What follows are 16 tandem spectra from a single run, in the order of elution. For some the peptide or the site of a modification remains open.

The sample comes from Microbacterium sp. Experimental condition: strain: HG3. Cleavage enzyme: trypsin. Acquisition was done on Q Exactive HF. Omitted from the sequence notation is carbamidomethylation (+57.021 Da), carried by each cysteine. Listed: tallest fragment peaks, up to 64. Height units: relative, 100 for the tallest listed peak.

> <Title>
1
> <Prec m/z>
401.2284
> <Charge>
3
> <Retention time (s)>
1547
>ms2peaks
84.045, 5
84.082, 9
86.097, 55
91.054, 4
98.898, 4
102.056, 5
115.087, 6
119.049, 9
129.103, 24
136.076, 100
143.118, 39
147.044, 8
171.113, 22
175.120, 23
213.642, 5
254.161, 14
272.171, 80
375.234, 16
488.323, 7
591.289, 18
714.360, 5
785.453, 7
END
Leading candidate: YPRPAEIVTR - probable, 85%
Modifications: none
Calculated monoisotopic mass: 1200.6615 Da
Explained intensity: 51%
Bond coverage: 4 of 9
Order not fixed by the main ion series: Y1-R3, P4-E6, V8-T9
Assignments:
- imm. E-H2O, 84.045
- imm. L/I, 86.097
- imm. E, 102.056
- imm. Y, 136.076
- y1+, 175.120
- PR internal, 254.161
- y3+, 375.234
- y4+, 488.323
- b6+, 714.360
- y7+, 785.453

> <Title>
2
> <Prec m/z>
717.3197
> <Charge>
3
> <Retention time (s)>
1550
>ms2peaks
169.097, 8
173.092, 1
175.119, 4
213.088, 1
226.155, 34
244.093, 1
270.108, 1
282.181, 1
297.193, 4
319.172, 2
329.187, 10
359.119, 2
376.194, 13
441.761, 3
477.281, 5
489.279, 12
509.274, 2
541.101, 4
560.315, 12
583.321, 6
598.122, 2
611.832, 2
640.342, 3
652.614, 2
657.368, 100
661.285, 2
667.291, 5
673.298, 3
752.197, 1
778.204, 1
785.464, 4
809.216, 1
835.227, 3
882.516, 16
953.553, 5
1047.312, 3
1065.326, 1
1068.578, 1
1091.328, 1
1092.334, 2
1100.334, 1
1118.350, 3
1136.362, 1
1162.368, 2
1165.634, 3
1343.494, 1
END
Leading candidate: no peptide assigned

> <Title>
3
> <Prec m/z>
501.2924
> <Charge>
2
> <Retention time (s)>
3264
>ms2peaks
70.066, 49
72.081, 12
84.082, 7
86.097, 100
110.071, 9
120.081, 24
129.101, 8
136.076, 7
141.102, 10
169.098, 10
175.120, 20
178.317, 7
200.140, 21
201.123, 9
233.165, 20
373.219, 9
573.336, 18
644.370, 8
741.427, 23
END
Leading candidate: LFPASLPTR - probable, 90%
Modifications: none
Calculated monoisotopic mass: 1000.5706 Da
Explained intensity: 81%
Bond coverage: 5 of 8
Order not fixed by the main ion series: L1-F2, S5-L6, P7-T8
Assignments:
- imm. P, 70.066
- imm. L/I, 86.097
- imm. F, 120.081
- PA-CO internal, 141.102
- PA internal, 169.098
- y1+, 175.120
- SL internal, 201.123
- a2+, 233.165
- y3+, 373.219
- y5+, 573.336
- y6+, 644.370
- y7+, 741.427

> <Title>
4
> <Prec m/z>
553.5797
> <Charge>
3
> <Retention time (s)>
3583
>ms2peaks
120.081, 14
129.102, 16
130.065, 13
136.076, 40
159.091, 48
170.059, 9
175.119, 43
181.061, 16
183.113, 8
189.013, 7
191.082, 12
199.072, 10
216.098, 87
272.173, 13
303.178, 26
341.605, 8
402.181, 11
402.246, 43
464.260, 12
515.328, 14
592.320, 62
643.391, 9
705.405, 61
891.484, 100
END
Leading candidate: no confident match

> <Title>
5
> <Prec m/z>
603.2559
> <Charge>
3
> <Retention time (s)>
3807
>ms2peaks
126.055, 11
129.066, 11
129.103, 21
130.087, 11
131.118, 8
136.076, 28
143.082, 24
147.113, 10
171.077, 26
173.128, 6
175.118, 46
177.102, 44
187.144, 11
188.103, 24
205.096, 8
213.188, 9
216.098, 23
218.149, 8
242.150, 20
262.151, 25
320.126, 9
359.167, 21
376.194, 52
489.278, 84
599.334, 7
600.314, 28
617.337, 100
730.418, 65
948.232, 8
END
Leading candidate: no peptide assigned

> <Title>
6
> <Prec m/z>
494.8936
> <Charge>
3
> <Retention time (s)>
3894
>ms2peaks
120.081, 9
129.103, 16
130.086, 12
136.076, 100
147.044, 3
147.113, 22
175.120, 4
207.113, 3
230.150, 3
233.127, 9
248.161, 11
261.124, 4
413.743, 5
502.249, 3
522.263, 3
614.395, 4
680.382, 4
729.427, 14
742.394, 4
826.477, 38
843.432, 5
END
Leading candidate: no reliable match

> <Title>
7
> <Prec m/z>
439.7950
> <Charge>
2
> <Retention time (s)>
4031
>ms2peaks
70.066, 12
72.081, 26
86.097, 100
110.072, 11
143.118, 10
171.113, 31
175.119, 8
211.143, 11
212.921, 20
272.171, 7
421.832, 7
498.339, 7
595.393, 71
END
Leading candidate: VAIPLLPR - probable, 85%
Modifications: none
Calculated monoisotopic mass: 877.5749 Da
Explained intensity: 88%
Bond coverage: 5 of 7
Order not fixed by the main ion series: V1-A2
Assignments:
- imm. P, 70.066
- imm. V, 72.081
- imm. L/I, 86.097
- a2+, 143.118
- b2+, 171.113
- y1+, 175.119
- IP internal, 211.143
- y2+, 272.171
- y4+, 498.339
- y5+, 595.393

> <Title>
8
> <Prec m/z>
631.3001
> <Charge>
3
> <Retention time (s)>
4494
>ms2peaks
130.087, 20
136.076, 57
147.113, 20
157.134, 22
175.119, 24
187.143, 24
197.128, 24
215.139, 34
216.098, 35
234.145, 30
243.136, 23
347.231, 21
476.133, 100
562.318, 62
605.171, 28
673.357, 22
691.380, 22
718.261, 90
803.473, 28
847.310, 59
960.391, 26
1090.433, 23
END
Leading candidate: unknown

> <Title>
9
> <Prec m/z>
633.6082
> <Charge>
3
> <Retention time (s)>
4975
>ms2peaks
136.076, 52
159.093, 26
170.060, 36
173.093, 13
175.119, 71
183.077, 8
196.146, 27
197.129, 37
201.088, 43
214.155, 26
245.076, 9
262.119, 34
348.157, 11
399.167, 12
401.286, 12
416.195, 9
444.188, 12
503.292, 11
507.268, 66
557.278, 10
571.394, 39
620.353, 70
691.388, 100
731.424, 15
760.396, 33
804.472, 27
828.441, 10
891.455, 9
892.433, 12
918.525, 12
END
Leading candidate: unidentified

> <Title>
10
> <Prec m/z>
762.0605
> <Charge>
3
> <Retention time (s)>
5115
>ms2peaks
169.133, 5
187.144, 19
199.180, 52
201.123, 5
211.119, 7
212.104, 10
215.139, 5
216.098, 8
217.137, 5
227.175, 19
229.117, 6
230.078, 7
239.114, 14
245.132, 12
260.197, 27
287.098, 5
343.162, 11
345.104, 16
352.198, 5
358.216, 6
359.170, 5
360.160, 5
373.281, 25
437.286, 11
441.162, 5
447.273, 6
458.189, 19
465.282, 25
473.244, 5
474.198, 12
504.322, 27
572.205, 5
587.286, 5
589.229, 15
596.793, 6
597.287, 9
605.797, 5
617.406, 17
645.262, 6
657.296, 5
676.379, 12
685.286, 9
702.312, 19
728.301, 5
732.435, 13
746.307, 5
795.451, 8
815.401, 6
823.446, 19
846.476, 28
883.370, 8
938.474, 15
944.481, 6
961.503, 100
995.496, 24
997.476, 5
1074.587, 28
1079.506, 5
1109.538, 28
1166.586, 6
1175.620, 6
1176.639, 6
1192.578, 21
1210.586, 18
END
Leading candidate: unassigned

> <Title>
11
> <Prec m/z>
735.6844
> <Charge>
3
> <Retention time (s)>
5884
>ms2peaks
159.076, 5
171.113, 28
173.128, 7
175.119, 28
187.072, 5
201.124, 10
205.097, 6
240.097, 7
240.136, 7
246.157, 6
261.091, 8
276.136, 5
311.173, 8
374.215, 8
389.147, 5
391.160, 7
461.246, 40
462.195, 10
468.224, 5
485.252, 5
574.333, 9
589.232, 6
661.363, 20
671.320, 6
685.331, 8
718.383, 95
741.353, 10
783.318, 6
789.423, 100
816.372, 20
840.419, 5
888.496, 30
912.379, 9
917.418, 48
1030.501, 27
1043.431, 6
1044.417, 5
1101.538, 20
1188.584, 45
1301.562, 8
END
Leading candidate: unknown

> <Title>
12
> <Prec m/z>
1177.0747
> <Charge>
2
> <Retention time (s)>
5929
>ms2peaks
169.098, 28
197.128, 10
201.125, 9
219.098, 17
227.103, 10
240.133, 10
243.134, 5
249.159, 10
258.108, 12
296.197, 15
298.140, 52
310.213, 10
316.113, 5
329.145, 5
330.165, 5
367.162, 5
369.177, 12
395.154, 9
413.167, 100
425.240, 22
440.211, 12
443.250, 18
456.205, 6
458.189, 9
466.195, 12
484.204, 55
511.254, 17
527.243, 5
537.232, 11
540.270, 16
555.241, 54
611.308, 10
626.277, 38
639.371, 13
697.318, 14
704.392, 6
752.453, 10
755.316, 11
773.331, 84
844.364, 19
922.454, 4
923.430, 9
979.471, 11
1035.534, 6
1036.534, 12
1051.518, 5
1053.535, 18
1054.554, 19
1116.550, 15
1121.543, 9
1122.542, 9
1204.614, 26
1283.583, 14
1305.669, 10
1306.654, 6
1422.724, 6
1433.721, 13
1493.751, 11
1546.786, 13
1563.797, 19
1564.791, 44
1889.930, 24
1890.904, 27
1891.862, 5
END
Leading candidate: none found

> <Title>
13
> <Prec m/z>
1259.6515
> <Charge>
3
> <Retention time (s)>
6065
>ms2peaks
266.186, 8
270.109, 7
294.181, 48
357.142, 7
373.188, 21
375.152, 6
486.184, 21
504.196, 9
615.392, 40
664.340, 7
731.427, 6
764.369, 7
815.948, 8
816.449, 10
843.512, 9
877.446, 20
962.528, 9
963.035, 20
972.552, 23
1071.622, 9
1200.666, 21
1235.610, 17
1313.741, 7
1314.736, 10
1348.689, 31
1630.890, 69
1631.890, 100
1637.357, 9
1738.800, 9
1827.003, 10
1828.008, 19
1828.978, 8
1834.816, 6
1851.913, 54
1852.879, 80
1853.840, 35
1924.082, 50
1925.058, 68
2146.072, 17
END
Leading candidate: no reliable match
Seems to contain ions of: SEGTEPFQVAAAGGHAEVLPPVPGYLEVELDKLQAR (3+, m/z 1258.98): b4+ 375.152, b5+ 504.196, y5+ 615.392, y8+ 972.552, y9+ 1071.622, y10+ 1200.666, y11+ 1313.741, y14+ 1630.890, b18+ 1738.800, y16+ 1827.003

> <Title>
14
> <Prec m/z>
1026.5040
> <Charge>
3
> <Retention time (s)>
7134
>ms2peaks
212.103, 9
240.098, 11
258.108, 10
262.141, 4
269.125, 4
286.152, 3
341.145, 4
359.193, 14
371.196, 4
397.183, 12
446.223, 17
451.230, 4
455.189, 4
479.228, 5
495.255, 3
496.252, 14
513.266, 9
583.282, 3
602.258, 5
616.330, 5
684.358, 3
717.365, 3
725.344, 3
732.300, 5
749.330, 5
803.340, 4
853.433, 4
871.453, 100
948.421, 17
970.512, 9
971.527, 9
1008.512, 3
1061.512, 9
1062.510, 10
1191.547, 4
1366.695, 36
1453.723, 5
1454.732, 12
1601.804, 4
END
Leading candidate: unassigned

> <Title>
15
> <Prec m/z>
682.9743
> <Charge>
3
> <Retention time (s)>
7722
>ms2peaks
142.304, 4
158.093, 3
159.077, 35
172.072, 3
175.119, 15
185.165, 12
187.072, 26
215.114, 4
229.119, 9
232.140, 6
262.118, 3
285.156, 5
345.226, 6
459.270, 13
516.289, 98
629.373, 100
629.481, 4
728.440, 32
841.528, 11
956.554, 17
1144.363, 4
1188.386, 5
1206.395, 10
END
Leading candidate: unidentified

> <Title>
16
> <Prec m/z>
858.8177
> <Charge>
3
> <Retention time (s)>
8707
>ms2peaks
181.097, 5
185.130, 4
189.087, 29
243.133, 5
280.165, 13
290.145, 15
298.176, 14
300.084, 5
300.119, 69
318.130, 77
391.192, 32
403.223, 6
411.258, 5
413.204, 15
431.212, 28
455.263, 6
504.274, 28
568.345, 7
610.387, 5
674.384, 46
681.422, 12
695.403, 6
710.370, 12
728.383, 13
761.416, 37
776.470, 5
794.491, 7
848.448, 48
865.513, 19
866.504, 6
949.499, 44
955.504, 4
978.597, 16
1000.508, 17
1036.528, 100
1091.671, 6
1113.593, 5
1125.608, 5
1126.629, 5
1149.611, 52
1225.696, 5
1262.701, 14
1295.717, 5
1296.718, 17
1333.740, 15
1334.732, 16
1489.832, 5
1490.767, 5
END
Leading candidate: no reliable match